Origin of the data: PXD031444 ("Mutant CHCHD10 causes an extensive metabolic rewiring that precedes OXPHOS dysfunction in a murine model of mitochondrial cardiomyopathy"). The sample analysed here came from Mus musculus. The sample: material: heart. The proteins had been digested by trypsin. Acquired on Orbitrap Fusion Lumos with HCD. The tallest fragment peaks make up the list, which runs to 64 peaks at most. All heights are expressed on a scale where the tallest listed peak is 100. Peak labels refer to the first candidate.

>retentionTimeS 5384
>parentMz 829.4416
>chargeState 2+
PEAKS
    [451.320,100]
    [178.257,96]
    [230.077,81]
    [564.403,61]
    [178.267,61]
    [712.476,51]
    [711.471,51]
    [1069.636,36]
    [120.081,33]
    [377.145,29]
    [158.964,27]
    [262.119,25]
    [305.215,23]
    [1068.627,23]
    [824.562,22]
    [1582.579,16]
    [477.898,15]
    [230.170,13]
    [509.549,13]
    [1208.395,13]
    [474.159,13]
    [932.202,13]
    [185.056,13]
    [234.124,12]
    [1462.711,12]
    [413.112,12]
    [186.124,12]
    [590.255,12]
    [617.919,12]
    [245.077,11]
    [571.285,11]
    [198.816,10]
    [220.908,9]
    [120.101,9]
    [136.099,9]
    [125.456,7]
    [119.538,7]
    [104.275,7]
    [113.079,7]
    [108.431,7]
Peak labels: y1 +K(tmtpro) (451.320), y2 +L (564.403), y3 +F (711.471), y4 +I (824.562), y6 +DE (1068.627), b2 +DN (230.077), b3 +F (377.145), b5 +NV (590.255), b4-NH3 (474.159), internal-NF-CO (234.124), internal-DE (245.077), internal-NF (262.119), imm. F (120.081), tag ion (305.215)
Peptide candidates:
1. DNFNVDEIFLK(tmtpro)	99%
Modifications: a TMTpro tag on K11; Molecular formula: C70[13C]7H117N15[15N]2O23; Error: +0.2 ppm; Cleavages seen: 7 of 10; Protein: Ras-related protein Rab-12 (Rab12, P35283); Position in protein: 188-198; Taxon: Mus musculus; Observed mass: 1656.869 Da; Order not shown by the fragments: D1-N2, N4-V5, D6-E7